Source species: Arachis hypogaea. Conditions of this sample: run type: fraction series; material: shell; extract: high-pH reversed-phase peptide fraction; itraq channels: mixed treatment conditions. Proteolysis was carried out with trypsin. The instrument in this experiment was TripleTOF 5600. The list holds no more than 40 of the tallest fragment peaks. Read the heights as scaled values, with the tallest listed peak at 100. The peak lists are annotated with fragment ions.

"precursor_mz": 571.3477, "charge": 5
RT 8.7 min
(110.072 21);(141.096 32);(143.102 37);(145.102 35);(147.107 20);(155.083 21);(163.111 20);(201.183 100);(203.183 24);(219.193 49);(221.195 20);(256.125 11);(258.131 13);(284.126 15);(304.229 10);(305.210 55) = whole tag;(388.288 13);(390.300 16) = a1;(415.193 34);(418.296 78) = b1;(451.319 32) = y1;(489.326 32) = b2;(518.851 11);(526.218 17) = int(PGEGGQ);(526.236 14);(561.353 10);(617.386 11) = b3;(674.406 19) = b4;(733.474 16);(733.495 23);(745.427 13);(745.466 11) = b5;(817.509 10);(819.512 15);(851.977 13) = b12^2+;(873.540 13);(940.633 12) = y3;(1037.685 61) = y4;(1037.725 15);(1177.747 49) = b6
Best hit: (+304.21)-IAQGAK(+304.21)PGEGGQLPGK(+304.21)K(+304.21) [99%]
Mods: an iTRAQ 8-plex tag on the N-terminus, an iTRAQ 8-plex tag on K6, an iTRAQ 8-plex tag on K16 and an iTRAQ 8-plex tag on K17
Molecular formula: C99[13C]28H218N34[15N]4O34
Calculated mass: 2851.7318 Da
Error: -10.4 ppm
Cleavages seen: 10 of 16
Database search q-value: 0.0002
Measured neutral mass: 2851.702 Da